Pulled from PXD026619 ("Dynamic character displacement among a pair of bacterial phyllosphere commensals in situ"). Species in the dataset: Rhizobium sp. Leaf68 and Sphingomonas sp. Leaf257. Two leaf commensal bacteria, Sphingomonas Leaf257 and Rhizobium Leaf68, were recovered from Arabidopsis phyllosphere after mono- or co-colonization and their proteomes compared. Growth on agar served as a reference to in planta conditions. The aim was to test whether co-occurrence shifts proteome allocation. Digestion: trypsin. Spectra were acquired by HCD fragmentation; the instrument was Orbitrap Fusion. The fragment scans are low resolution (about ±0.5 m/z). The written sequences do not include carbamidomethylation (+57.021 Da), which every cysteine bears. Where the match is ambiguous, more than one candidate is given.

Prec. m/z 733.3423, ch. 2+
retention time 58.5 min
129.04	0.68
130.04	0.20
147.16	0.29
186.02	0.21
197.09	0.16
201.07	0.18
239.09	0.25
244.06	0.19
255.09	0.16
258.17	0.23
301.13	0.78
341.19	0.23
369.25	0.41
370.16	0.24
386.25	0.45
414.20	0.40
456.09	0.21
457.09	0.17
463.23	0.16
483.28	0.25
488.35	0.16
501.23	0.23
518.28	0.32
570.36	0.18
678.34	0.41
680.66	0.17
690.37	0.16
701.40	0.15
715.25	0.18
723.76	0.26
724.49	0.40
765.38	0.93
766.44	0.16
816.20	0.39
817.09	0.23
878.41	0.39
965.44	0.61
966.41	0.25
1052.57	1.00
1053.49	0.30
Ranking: {"GAGDLSSLSCGWQK": "99%"}
Mods: only the fixed ones | Mass error: +2.3 ppm | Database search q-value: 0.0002 | Precursor neutral mass: 1464.670 Da
Fragment matches: 129.04 is b(2), 147.16 is y(1), 186.02 is b(3), 258.17 is y(2)-17, 301.13 is b(4), 386.25 is a(5), 414.20 is b(5), 483.28 is b(6)-18 or y(8)^2, 501.23 is b(6), 518.28 is y(4), 678.34 is y(5), 701.40 is b(8), 724.49 is prec-18^2, 765.38 is y(6), 766.44 is y(6)+i, 878.41 is y(7), 965.44 is y(8), 966.41 is y(8)+i, 1052.57 is y(9), 1053.49 is y(9)+i